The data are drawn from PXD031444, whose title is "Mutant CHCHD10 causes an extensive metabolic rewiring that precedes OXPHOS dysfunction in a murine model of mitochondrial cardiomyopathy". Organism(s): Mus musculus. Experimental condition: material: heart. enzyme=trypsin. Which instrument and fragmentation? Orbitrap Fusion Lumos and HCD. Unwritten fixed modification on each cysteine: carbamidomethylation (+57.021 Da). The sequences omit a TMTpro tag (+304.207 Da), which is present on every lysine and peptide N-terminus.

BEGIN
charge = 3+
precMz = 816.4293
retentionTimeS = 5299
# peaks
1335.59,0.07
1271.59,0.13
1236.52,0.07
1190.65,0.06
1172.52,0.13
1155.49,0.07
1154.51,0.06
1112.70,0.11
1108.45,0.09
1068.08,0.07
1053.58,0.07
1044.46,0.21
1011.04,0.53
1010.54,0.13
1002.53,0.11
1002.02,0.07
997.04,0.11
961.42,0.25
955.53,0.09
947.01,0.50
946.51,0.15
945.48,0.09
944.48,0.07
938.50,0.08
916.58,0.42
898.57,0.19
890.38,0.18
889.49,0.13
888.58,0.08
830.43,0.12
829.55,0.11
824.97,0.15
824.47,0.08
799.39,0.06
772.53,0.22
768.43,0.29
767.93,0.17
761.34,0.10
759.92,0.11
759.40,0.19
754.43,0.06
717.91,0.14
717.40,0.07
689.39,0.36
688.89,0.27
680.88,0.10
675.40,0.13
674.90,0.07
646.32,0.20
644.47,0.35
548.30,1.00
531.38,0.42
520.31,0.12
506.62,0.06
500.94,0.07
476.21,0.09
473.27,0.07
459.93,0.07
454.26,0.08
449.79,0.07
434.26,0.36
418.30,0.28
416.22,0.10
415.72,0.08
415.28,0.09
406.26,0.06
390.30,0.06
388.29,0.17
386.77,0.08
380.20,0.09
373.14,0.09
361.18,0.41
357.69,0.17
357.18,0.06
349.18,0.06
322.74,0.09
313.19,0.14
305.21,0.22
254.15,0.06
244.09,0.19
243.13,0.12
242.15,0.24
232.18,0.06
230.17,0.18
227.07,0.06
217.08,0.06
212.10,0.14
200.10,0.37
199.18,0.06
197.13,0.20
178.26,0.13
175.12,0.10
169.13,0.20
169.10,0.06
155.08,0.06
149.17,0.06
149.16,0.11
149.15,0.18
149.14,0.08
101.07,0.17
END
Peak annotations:
- 175.12: y1 +R
- 361.18: y3 +GE
- 476.21: y4 +D
- 646.32: y6 +AV
- 761.34: y7 +D
- 890.38: y8 +E
- 961.42: y9 +A
- 1108.45: y10 +M[+15.9949]
- 1236.52: y11 +Q
- 1335.59: y12 +V
- 418.30: b1 +I
- 531.38: b2 +I
- 644.47: b3 +L
- 772.53: b4 +Q
- 829.55: b5 +G
- 916.58: b6 +S
- 1112.70: b8 +PV
- 1044.46: y10-CH4SO
- 1172.52: y11-CH4SO
- 1271.59: y12-CH4SO
- 898.57: b6-H2O
- 390.30: a1
- 888.58: a6
- 101.07: imm. Q
- 305.21: cleaved tag
Possible peptides:
#1 IILQGSPVVQM[+15.9949]AEDAVDGER (prob. 99%)
Mods: oxidation on M11 | Theoretical neutral mass: 2446.2698 Da | Error: -1.5 ppm | Intensity explained: 31% | Backbone bonds with an ion: 16 of 19 | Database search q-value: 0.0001 | Neutral mass: 2446.266 Da